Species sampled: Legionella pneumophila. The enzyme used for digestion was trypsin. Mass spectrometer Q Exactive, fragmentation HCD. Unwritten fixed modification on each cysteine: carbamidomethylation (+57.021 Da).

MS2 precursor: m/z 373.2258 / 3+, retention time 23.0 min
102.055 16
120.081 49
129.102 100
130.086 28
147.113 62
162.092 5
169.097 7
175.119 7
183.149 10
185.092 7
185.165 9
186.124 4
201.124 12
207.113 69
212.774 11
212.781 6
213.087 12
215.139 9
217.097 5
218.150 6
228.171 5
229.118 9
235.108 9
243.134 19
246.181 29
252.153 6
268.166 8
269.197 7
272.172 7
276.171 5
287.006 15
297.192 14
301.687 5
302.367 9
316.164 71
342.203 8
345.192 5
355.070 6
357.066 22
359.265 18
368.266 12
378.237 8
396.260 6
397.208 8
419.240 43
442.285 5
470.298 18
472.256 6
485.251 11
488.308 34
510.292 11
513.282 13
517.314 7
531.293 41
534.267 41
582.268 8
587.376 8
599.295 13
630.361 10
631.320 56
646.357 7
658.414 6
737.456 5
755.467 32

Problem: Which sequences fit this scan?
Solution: SFKPAVELVK
Confidence in the match: firm

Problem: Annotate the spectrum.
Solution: 147.113 y1; 246.181 y2; 359.265 y3; 488.308 y4; 587.376 y5; 658.414 y6; 755.467 y7; 378.237 y7 2+; 442.285 y8 2+; 235.108 b2; 531.293 b5; 630.361 b6; 129.102 y1-H2O; 130.086 y1-NH3; 228.171 y2-H2O; 470.298 y4-H2O; 737.456 y7-H2O; 217.097 b2-H2O; 345.192 b3-H2O; 513.282 b5-H2O; 207.113 a2; 169.097 internal PA; 201.124 internal VE-CO; 215.139 internal EL-CO; 229.118 internal VE; 243.134 internal EL; 268.166 internal PAV; 276.171 internal FK; 297.192 internal KPA; 342.203 internal VEL; 396.260 internal KPAV; 397.208 internal PAVE; 510.292 internal PAVEL; 102.055 immonium E; 120.081 immonium F

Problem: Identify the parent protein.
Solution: Rieske (2Fe-2S) protein (ndoA, A0A378KBT7), residues 2 to 11; the same sequence is also encoded elsewhere (other genes: 3).